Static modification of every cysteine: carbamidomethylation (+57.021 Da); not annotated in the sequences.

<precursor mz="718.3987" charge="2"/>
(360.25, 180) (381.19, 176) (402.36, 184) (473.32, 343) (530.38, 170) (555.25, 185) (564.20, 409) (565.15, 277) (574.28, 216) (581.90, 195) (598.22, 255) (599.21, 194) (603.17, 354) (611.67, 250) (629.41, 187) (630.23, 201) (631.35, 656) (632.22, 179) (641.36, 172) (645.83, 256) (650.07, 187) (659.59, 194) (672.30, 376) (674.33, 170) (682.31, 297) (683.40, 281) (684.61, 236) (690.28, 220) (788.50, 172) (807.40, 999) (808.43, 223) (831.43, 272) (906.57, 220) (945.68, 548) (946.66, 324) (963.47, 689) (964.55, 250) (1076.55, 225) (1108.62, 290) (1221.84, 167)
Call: TLLYNLSGTALGGR
Chance of being right: 98%
Calculated monoisotopic mass: 1434.7831 Da; Precursor error: -0.2 ppm; Share of listed intensity explained: 38%; Bonds covered: 7 of 13; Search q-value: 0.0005; Protein: ABC transporter (TCDM_03086, V5BPQ0); Organism: Trypanosoma cruzi; Measured neutral mass: 1434.783 Da; Residues whose order the peaks leave open: T1-L3, L6-S7, L11-R14
Fragment assignments:
(360.25, 180) [none] (381.19, 176) [none] (402.36, 184) [y4] (473.32, 343) [y5] (530.38, 170) [none] (555.25, 185) [y11++] (564.20, 409) [none] (565.15, 277) [none] (574.28, 216) [y6] (581.90, 195) [none] (598.22, 255) [none] (599.21, 194) [none] (603.17, 354) [none] (611.67, 250) [none] (629.41, 187) [none] (630.23, 201) [none] (631.35, 656) [y7] (632.22, 179) [y7 M+1] (641.36, 172) [none] (645.83, 256) [none] (650.07, 187) [none] (659.59, 194) [none] (672.30, 376) [none] (674.33, 170) [none] (682.31, 297) [none] (683.40, 281) [none] (684.61, 236) [none] (690.28, 220) [none] (788.50, 172) [b7-NH3] (807.40, 999) [none] (808.43, 223) [none] (831.43, 272) [y9] (906.57, 220) [none] (945.68, 548) [y10] (946.66, 324) [y10 M+1] (963.47, 689) [b9] (964.55, 250) [b9 M+1] (1076.55, 225) [none] (1108.62, 290) [y11] (1221.84, 167) [none]

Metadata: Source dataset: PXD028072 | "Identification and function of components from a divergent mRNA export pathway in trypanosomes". The sample was prepared from Trypanosoma cruzi Dm28c. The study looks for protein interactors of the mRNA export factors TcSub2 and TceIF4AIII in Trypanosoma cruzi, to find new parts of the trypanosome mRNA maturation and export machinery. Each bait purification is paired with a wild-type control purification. The sample: strain: Dm28c; genotype: wild type. The enzyme used for digestion was trypsin. The instrument was LTQ Orbitrap XL ETD. Fragment tolerance: 0.5 m/z.